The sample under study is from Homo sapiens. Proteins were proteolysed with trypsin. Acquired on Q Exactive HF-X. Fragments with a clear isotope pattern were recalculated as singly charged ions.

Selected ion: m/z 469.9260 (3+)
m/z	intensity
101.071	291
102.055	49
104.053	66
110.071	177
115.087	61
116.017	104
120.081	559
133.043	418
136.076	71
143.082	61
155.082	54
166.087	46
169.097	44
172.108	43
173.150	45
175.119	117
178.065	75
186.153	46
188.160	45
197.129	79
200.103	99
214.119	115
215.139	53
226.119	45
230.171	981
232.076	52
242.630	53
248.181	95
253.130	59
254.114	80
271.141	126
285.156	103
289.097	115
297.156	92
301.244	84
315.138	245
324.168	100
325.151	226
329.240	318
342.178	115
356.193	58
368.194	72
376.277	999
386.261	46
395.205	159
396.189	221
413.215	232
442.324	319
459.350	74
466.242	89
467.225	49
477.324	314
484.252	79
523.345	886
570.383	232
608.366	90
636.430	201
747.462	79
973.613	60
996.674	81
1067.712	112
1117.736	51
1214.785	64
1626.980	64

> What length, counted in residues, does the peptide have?
Number of residues: 11.

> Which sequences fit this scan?
QAAAAAC[Carbamidomethyl]QLFK[TMT6plex], secure

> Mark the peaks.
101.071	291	a(1)
102.055	49	n/a
104.053	66	n/a
110.071	177	n/a
115.087	61	int. AA-28
116.017	104	n/a
120.081	559	immonium F
133.043	418	immonium C(cam)
136.076	71	n/a
143.082	61	int. AA
155.082	54	n/a
166.087	46	n/a
169.097	44	n/a
172.108	43	a(2)
173.150	45	n/a
175.119	117	n/a
178.065	75	n/a
186.153	46	n/a
188.160	45	n/a
197.129	79	n/a
200.103	99	b(2)
214.119	115	int. AAA
215.139	53	n/a
226.119	45	n/a
230.171	981	cleaved tag
232.076	52	int. AC[Carbamidomethyl]
242.630	53	n/a
248.181	95	n/a
253.130	59	b(3)-18
254.114	80	b(3)-17
271.141	126	b(3)
285.156	103	int. AAAA
289.097	115	int. C[Carbamidomethyl]Q
297.156	92	n/a
301.244	84	n/a
315.138	245	n/a
324.168	100	b(4)-18
325.151	226	b(4)-17
329.240	318	n/a
342.178	115	b(4)
356.193	58	n/a
368.194	72	n/a
376.277	999	y(1)
386.261	46	n/a
395.205	159	b(5)-18
396.189	221	b(5)-17
413.215	232	b(5)
442.324	319	n/a
459.350	74	n/a
466.242	89	b(6)-18
467.225	49	b(6)-17
477.324	314	n/a
484.252	79	b(6)
523.345	886	y(2)
570.383	232	n/a
608.366	90	n/a
636.430	201	y(3)
747.462	79	y(4)-17
973.613	60	n/a
996.674	81	n/a
1067.712	112	n/a
1117.736	51	n/a
1214.785	64	n/a
1626.980	64	n/a

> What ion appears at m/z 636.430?
The ion y(3) accounts for m/z 636.430: the last 3 residues (LFK), charge 1+.

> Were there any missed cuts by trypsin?
No site was missed.

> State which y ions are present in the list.
y1, y2 and y3.

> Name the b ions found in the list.
b2, b3, b4, b5 and b6.